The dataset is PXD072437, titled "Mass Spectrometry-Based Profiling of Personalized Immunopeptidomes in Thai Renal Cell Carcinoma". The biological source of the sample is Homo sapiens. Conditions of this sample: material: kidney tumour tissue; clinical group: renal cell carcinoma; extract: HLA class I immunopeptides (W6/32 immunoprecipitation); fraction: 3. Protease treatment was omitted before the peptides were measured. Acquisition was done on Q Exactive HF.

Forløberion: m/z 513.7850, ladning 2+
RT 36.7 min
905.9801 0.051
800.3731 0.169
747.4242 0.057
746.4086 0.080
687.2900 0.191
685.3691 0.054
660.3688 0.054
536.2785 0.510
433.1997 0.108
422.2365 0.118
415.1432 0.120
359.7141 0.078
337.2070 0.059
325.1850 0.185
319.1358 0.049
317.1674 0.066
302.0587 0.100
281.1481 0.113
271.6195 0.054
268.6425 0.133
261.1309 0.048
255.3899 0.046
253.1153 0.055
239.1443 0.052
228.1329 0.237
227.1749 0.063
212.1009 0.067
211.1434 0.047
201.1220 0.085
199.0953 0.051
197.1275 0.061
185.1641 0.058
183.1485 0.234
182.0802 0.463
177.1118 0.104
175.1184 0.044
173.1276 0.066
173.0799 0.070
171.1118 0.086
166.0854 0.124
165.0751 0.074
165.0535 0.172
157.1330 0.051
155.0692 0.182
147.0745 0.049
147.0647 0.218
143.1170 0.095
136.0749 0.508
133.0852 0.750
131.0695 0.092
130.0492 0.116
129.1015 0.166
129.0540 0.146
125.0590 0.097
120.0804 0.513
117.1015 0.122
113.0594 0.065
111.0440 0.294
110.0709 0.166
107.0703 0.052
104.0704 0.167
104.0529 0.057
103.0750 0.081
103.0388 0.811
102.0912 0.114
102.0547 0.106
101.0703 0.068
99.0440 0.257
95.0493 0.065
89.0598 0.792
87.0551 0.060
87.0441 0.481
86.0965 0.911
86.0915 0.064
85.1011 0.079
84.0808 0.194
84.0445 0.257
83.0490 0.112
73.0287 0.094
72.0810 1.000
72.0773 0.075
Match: PVQPNPIVY
Confidence: 0.99
Elemental formula: C49H75N11O13; Precursor mass error: +0.8 ppm; Matched intensity: 31%; Backbone bonds with an ion: 6 of 8; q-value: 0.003; Source protein: NADH dehydrogenase [ubiquinone] 1 beta subcomplex subunit 10 (NDUFB10, O96000); Precursor neutral mass: 1025.555 Da
Peak labels: 72.0810: imm. V; 86.0965: imm. L/I; 536.2785: b5; 136.0749: imm. Y; 182.0802: y1; 84.0445: imm. Q-NH3; 325.1850: b3; 422.2365: b4; 281.1481: y2; 746.4086: b7; 101.0703: imm. Q; 197.1275: b2; 87.0551: imm. N; 747.4242: b7 iso1